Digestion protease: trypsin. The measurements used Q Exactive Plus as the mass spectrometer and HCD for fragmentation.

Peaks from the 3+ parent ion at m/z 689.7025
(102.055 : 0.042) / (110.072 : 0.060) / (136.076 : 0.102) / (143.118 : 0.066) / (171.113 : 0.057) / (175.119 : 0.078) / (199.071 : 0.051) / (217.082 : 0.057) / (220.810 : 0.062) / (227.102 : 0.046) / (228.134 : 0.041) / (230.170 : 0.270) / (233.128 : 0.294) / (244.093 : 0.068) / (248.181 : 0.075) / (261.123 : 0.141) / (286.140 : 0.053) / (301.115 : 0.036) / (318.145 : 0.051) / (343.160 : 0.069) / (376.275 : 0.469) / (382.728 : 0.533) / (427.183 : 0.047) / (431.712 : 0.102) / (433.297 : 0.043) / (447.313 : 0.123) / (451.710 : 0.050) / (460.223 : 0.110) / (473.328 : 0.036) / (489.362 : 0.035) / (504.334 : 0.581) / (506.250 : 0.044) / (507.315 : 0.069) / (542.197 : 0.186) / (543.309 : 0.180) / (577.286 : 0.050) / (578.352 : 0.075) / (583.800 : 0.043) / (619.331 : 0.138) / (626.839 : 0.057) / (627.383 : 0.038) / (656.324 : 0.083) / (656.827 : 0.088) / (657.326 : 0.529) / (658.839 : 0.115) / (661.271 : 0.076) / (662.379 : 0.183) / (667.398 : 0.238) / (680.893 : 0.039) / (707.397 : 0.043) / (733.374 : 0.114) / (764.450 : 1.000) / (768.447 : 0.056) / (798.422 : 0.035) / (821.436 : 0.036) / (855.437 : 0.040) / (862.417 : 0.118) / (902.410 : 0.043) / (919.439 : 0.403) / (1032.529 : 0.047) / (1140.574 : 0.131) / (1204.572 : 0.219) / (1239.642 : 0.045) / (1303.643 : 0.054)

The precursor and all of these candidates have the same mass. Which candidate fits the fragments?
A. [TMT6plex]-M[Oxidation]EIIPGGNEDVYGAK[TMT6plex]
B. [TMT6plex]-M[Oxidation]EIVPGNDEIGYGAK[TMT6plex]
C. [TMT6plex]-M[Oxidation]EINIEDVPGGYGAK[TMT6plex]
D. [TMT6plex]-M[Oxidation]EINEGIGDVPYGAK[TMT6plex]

[TMT6plex]-M[Oxidation]EINEGIGDVPYGAK[TMT6plex], listed as D.

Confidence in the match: confident, 99%
Fragment matches: 376.275 [y1]; 447.313 [y2]; 504.334 [y3]; 667.398 [y4]; 764.450 [y5]; 382.728 [y5++]; 506.250 [b2]; 619.331 [b3]; 733.374 [b4]; 862.417 [b5]; 919.439 [b6]; 1032.529 [b7]; 1204.572 [b9]; 1303.643 [b10]; 798.422 [b5-CH4SO]; 855.437 [b6-CH4SO]; 902.410 [b6-NH3]; 1140.574 [b9-CH4SO]; 1239.642 [b10-CH4SO]; 143.118 [internal GI-CO]; 171.113 [internal GI]; 228.134 [internal IN]; 233.128 [internal PY-CO]; 244.093 [internal NE]; 261.123 [internal PY]; 286.140 [internal IGD]; 301.115 [internal NEG]; 318.145 [internal PYG]; 343.160 [internal GIGD]; 102.055 [imm. E]; 136.076 [imm. Y]; 230.170 [tag ion]